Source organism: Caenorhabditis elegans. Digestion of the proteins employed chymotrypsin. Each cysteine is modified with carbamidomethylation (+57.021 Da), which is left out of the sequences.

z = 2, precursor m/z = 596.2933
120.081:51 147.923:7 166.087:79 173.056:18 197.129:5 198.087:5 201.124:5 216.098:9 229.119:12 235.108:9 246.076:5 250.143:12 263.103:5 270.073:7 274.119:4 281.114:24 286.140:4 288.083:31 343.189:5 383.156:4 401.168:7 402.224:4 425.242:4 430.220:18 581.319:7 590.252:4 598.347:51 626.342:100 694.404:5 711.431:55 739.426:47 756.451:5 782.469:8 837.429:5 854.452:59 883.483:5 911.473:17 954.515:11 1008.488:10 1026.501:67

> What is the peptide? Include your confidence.
RWSPVIDGDF (0.99)

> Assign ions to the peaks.
- 166.087: y1
- 281.114: y2
- 343.189: b2
- 430.220: b3
- 626.342: b5
- 739.426: b6
- 854.452: b7
- 911.473: b8
- 1026.501: b9
- 263.103: y2-H2O
- 837.429: b7-NH3
- 1008.488: b9-H2O
- 402.224: a3
- 598.347: a5
- 711.431: a6
- 883.483: a8
- 173.056: int DG
- 197.129: int PV
- 201.124: int ID-CO
- 229.119: int ID
- 274.119: int WS
- 286.140: int IDG
- 288.083: int DGD
- 401.168: int IDGD
- 425.242: int PVID
- 120.081: F immonium

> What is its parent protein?
Gut esterase 1 (ges-1, Q04457), residues 285 to 294.

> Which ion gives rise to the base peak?
m/z 626.342, ion b5, the first 5 residues (RWSPV), charge 1+.

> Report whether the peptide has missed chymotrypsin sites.
Count: 1. Location: after W2.

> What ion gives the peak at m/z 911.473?
The ion b8 accounts for m/z 911.473: the first 8 residues (RWSPVIDG), charge 1+.